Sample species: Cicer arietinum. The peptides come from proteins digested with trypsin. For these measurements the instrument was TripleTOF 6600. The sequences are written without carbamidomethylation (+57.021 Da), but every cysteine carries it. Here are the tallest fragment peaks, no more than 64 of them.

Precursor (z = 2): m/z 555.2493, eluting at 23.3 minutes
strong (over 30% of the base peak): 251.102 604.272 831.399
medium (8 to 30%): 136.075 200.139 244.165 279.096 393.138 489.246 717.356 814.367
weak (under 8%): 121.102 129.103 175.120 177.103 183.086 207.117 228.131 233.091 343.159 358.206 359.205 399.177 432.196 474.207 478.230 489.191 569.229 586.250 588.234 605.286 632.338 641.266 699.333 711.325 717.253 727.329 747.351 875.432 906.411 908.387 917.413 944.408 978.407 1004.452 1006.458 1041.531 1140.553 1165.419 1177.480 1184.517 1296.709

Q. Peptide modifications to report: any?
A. No, nothing to report.

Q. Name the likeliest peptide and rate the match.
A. DYNIDMNPK
Confidence: very strong

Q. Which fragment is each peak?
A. 244.165 = y2; 358.206 = y3; 489.246 = y4; 604.272 = y5; 717.356 = y6; 831.399 = y7; 279.096 = b2; 393.138 = b3; 129.103 = y1-H2O; 814.367 = y7-NH3; 489.191 = b4-NH3; 251.102 = a2; 200.139 = internal NI-CO; 228.131 = internal NI; 343.159 = internal NID; 136.075 = immonium Y

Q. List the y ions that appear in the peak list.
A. y2, y3, y4, y5, y6 and y7.

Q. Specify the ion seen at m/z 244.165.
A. The ion y2 accounts for m/z 244.165: the last 2 residues (PK), charge 1+.